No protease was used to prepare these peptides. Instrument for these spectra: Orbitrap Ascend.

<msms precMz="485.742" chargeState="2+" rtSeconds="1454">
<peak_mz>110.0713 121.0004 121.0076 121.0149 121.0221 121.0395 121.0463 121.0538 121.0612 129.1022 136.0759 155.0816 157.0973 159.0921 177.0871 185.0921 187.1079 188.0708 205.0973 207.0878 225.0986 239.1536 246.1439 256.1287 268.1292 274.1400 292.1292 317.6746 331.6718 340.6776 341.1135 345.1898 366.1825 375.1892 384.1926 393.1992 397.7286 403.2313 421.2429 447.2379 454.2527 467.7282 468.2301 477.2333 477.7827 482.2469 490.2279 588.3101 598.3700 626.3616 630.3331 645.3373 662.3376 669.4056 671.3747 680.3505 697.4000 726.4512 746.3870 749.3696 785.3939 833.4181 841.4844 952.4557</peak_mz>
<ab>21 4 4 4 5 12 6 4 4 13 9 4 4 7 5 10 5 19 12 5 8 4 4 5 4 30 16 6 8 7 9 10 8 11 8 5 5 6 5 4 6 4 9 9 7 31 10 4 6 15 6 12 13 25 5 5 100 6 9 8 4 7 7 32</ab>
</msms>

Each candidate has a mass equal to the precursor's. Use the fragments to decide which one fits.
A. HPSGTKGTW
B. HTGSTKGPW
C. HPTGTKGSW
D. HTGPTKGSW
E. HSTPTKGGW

E; HSTPTKGGW.

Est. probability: 99%
Fragment matches: 110.0713 imm H, 205.0973 y1, 645.3373 y6, 746.3870 y7, 477.2333 precursor-NH3^2, 225.0986 b2, 159.0921 imm W, 833.4181 y8, 317.6746 b6-H2O^2, 207.0878 b2-H2O, 447.2379 y4